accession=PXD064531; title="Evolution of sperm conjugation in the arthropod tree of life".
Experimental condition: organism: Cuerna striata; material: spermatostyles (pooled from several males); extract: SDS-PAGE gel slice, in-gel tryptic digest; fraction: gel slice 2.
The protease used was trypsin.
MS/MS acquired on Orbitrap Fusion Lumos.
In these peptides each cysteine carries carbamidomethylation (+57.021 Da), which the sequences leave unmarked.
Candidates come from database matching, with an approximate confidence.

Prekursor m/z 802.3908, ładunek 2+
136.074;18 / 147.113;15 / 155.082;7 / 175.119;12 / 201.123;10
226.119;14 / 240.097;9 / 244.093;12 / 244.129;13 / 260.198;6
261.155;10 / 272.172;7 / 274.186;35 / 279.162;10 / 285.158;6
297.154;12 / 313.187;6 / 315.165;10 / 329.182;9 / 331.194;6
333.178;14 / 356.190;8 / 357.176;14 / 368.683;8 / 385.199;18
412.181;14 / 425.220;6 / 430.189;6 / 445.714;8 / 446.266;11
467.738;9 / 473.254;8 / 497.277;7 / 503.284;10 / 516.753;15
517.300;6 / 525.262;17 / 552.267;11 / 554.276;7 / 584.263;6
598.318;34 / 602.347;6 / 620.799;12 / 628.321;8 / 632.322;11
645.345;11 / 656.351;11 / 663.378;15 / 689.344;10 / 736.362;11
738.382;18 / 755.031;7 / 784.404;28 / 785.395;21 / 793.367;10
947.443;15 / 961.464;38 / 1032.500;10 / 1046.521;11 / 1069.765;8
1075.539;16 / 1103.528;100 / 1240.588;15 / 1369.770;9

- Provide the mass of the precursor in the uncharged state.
  Multiplying (m/z − 1.00728) by 2 gives a neutral mass of 1602.767 Da.

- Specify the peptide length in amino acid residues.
  14 residues in total.

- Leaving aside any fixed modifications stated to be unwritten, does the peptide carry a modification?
  The answer is no.

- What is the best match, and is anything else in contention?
  VTYHGVEEAQTDVR
Confidence: firm

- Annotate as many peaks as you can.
  1103.528 → y10
274.186 → y2
136.074 → Y immonium
947.443 → y8
1240.588 → y11
175.119 → y1
620.799 → y11++
1046.521 → y9
552.267 → y10++
201.123 → b2
430.189 → int(EAQT)